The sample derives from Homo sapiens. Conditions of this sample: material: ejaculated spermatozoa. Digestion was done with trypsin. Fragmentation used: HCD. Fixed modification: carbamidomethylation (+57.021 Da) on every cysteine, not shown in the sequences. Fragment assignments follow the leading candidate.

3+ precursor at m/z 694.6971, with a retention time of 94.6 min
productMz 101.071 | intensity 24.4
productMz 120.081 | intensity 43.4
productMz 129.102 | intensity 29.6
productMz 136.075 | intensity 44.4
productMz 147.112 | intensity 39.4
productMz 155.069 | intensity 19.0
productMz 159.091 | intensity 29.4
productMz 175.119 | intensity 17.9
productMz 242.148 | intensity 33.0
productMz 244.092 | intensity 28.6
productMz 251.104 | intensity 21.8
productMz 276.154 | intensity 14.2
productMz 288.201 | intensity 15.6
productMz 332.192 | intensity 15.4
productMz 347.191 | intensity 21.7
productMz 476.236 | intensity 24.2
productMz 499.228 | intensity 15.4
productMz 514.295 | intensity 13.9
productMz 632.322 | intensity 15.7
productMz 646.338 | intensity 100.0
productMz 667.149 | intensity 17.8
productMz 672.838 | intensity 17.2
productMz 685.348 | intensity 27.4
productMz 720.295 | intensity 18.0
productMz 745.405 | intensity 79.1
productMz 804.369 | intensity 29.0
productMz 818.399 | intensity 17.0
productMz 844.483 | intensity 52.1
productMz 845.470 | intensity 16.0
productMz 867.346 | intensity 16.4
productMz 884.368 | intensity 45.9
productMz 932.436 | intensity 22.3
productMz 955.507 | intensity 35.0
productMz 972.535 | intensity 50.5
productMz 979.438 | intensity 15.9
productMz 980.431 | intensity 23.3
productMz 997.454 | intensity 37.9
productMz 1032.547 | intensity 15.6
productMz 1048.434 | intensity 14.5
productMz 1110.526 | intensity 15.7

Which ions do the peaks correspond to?
147.112 → y1
276.154 → y2
347.191 → y3
476.236 → y4
646.338 → y6
745.405 → y7
844.483 → y8
972.535 → y9
884.368 → b8
997.454 → b9
499.228 → b9(2+)
1110.526 → b10
129.102 → y1-18
955.507 → y9-17
867.346 → b8-17
979.438 → b9-18
980.431 → b9-17
242.148 → int. QL
244.092 → int. NE
101.071 → Imm-Q

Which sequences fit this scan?
(pyro)-QKNESADQLIQVVGIEAEK (confidence 0.99)

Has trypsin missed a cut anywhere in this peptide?
1 found, after K2.